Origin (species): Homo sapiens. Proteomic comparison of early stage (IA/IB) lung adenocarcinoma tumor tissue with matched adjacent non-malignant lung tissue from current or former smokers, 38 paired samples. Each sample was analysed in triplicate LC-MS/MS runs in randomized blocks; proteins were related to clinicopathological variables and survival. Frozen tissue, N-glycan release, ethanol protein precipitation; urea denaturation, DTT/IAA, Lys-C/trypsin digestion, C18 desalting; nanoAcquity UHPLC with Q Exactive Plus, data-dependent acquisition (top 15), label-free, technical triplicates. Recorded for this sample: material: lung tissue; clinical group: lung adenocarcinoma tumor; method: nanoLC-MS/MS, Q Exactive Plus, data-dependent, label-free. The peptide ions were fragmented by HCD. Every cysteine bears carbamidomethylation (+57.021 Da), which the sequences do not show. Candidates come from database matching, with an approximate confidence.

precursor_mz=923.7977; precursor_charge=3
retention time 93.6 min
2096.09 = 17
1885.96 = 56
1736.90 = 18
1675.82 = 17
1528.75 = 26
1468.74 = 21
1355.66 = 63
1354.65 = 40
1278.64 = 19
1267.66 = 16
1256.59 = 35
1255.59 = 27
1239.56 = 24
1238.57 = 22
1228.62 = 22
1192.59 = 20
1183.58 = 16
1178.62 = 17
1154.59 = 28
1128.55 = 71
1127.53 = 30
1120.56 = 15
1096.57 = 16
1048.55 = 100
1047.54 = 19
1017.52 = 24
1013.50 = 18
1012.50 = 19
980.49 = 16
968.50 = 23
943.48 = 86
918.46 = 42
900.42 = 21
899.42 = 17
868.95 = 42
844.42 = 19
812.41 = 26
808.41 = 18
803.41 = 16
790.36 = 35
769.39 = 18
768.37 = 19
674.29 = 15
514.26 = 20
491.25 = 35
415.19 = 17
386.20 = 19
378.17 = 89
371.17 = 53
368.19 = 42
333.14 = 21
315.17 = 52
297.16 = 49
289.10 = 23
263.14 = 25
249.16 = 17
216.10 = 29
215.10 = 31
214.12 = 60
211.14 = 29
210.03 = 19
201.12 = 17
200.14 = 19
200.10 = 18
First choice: VNTAQCPLPLFTCLHVKPDVSELM
Match probability: 0.99
Mods: only the fixed ones | Chemical formula: C122H197N31O36S3 | Calculated mass: 2768.3700 Da | Precursor error: +0.5 ppm | Backbone bonds with an ion: 14 of 23 | Protein match: Cytosolic phospholipase A2 (PLA2G4A, P47712) | Location: 319-342 | Species: Homo sapiens | Neutral mass: 2768.371 Da | Order taken from the database: V1-N2, P7-L8, P9-L10, T12-C13, P18-E22, L23-M24
Marked peaks:
* 200.10 = internal AQ
* 211.14 = internal PL
* 214.12 = b2
* 215.10 = internal DV
* 216.10 = internal NT
* 263.14 = y2
* 289.10 = internal QC
* 297.16 = b3-H2O
* 315.17 = b3
* 368.19 = b4-H2O
* 371.17 = internal CPL
* 386.20 = b4
* 415.19 = internal NTAQ
* 514.26 = b5
* 674.29 = b6
* 790.36 = y7
* 918.46 = y8
* 943.48 = y16 2+
* 1017.52 = y9
* 1048.55 = y18 2+
* 1128.55 = y19 2+
* 1154.59 = y10
* 1183.58 = y20-H2O 2+
* 1192.59 = y20 2+
* 1267.66 = y11
* 1278.64 = y22 2+
* 1528.75 = y13
* 1675.82 = y14
* 1885.96 = y16
* 2096.09 = y18